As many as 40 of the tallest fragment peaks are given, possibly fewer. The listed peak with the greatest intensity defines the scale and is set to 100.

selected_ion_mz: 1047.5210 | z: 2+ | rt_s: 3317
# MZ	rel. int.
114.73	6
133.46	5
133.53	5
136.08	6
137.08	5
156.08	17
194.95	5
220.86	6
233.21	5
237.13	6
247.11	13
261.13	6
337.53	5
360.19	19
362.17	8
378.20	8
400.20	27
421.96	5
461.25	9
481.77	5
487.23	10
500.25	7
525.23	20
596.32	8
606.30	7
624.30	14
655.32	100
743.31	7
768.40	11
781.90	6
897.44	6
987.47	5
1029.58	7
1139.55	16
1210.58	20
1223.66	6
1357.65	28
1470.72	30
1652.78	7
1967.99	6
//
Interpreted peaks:
655.32  y6
1470.72  y13
1357.65  y12
400.20  y3
525.23  b4
1210.58  y11
360.19  b3-H2O
156.08  y1
1139.55  y10
624.30  b5
247.11  b2-H2O
768.40  y7
487.23  y4
362.17  internal TIM[Oxidation]
378.20  b3
500.25  internal PASPF
606.30  b5-H2O
261.13  internal IM[Oxidation]
136.08  immonium Y
237.13  a2
897.44  y8
Candidate sequences:
* YTIM[Oxidation]VLFANQEIPASPFH [99%]
PTMs: oxidation on M4; Calculated monoisotopic mass: 2093.0292 Da; Bonds covered: 12 of 17; Neutral mass: 2093.027 Da

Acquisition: Sample from Homo sapiens. Peptide fragmentation: HCD.